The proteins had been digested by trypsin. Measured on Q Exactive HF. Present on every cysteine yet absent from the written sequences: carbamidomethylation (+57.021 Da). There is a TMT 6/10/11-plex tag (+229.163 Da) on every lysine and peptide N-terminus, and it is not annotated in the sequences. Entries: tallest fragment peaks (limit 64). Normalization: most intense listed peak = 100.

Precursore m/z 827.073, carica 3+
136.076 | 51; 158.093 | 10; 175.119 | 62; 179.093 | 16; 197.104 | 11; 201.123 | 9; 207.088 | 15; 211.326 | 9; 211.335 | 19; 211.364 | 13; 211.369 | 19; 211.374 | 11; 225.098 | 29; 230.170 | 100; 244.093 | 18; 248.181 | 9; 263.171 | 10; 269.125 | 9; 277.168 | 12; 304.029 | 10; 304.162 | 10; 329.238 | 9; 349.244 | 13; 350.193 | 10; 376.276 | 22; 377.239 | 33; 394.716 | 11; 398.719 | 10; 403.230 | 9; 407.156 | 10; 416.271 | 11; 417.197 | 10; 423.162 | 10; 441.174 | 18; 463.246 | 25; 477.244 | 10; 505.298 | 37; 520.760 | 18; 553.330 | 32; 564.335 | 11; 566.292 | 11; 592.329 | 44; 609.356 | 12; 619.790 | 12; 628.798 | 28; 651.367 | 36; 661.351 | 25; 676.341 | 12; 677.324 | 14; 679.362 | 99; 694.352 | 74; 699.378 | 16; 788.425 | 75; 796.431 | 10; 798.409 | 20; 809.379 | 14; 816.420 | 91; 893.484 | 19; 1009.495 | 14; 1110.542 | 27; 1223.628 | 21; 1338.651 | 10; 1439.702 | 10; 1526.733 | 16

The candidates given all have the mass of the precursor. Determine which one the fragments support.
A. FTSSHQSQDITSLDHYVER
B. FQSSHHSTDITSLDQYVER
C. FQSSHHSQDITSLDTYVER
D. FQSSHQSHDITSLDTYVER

B (FQSSHHSTDITSLDQYVER).

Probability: 99%
Peaks accounted for: imm(Y) = 136.076 | y1-NH3 = 158.093 | y1 = 175.119 | internal-SH-CO = 197.104 | internal-SL = 201.123 | internal-SH-H2O = 207.088 | internal-SH = 225.098 | cleaved tag = 230.170 | internal-DQ = 244.093 | y2 = 304.162 | a1 = 349.244 | b1 = 377.239 | y3 = 403.230 | internal-DQY = 407.156 | internal-STDI = 417.197 | internal-HSTD = 441.174 | b6++ = 477.244 | b2 = 505.298 | b7++ = 520.760 | a3 = 564.335 | y4 = 566.292 | b3 = 592.329 | b9-H2O++ = 619.790 | b9++ = 628.798 | a4 = 651.367 | b4-H2O = 661.351 | y5-H2O = 676.341 | y5-NH3 = 677.324 | b4 = 679.362 | y5 = 694.352 | a5 = 788.425 | b5-H2O = 798.409 | y6 = 809.379 | b5 = 816.420 | y8 = 1009.495 | y9 = 1110.542 | y10 = 1223.628 | y11 = 1338.651 | y12 = 1439.702 | y13 = 1526.733